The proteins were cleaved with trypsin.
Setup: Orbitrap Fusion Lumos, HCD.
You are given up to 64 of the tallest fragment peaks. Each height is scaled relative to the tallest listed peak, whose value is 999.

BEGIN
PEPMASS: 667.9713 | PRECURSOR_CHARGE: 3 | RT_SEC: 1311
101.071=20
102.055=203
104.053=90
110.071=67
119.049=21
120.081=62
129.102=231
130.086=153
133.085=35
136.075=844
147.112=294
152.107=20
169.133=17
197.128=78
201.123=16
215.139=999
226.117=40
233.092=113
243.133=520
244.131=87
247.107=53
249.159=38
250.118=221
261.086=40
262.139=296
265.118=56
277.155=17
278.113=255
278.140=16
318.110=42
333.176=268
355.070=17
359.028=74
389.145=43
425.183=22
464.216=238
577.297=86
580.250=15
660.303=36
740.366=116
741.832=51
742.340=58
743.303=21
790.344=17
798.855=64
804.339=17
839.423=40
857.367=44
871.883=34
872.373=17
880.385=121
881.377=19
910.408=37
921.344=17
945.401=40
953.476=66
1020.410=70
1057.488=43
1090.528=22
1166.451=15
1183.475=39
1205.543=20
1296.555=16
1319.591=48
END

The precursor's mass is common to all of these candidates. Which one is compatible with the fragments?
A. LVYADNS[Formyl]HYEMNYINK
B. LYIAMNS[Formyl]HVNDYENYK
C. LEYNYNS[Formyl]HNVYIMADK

C (LEYNYNS[Formyl]HNVYIMADK). b and y ions with a match: 1 for A, 4 for B and 16 for C.

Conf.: 90%
Annotated peaks: 102.055 is imm(E), 104.053 is imm(M), 110.071 is imm(H), 129.102 is y1-H2O, 130.086 is y1-NH3, 136.075 is imm(Y), 147.112 is y1, 215.139 is a2, 243.133 is b2, 244.131 is y2-H2O, 249.159 is YI-CO internal, 250.118 is YN-CO internal, 262.139 is y2, 277.155 is YI internal, 278.113 is YN internal, 318.110 is MAD internal, 333.176 is y3, 464.216 is y4, 577.297 is y5, 660.303 is y11++, 740.366 is y6, 741.832 is y12++, 742.340 is y12++ isotope, 790.344 is y13-NH3++, 798.855 is y13++, 839.423 is y7, 871.883 is y14-NH3++, 880.385 is y14++, 953.476 is y8, 1090.528 is y9, 1205.543 is y10, 1319.591 is y11